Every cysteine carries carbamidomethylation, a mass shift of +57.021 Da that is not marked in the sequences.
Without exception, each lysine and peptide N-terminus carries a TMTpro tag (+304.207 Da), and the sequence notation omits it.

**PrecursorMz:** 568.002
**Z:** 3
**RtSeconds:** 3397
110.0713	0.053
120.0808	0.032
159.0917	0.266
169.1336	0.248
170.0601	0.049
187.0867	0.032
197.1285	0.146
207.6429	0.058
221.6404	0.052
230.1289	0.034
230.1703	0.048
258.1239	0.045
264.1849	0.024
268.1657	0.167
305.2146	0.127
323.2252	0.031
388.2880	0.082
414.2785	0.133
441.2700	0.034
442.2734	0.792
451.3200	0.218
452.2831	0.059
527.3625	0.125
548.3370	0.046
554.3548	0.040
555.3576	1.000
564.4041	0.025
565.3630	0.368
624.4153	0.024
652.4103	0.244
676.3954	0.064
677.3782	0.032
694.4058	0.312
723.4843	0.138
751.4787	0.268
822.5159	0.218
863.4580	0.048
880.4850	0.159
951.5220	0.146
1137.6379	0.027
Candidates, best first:
* HIPVAWENK, probability 99%
Modified residues: only the fixed ones; Theoretical neutral mass: 1700.9859 Da; Intensity explained: 91%; Cleavages seen: 8 of 8; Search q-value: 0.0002; Order not shown by the fragments: none
Peak assignments: 555.3576: b2; 442.2734: b1; 565.3630: y2; 694.4058: y3; 751.4787: b4; 159.0917: immonium W; 169.1336: internal-PV-CO; 652.4103: b3; 451.3200: y1; 822.5159: b5; 268.1657: internal-PVA; 880.4850: y4; 951.5220: y5; 197.1285: internal-PV; 723.4843: a4; 414.2785: a1; 305.2146: tag ion; 527.3625: a2; 676.3954: y3-H2O; 110.0713: immonium H; 221.6404: b1++; 863.4580: y4-NH3; 548.3370: y2-NH3; 258.1239: internal-AW; 230.1289: internal-AW-CO; 677.3782: y3-NH3; 1137.6379: b7; 624.4153: a3

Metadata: Sampled organism(s): Rattus norvegicus. Sample details: material: hippocampus; time: young adult (8 weeks old at start); tmt mix: ethanol gavage and water gavage rats; fraction: 10. Proteins were cut into peptides with trypsin. The mass spectrometer was Q Exactive HF.